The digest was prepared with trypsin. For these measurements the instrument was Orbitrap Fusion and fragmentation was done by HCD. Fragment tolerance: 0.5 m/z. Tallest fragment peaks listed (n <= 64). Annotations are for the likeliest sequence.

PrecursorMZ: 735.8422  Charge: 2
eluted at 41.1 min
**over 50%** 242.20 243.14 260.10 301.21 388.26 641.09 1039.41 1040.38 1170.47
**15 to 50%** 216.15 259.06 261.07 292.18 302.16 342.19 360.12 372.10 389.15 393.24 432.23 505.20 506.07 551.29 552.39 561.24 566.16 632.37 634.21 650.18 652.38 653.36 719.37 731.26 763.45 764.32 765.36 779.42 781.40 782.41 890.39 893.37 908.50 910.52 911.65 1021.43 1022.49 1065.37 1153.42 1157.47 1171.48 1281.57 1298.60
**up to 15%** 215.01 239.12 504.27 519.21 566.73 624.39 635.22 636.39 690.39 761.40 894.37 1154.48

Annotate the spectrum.
y2 = 260.10; y3 = 388.26; y4 = 551.29; y5 = 652.38; y6 = 781.40; y7 = 910.52; y8 = 1039.41; y9 = 1170.47; y10 = 1298.60; b3 = 301.21; b4 = 432.23; b5 = 561.24; b6 = 690.39; y2-H2O = 242.20; y6-H2O = 763.45; y6-NH3 = 764.32; y9-NH3 = 1153.42; y10-NH3 = 1281.57; b9-H2O = 1065.37; y5 iso1 = 653.36; y7 iso1 = 911.65; y8 iso1 = 1040.38; y9-NH3 iso1 = 1154.48; y9 iso1 = 1171.48

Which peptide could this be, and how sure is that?
* TAQMEEETYKQL [near certain]

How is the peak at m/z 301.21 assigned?
The peak at m/z 301.21 is the ion b3, which here means the first 3 residues (TAQ), charge 1+.

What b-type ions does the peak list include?
b3, b4, b5 and b6.

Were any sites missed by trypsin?
Missed sites: 1, after K10.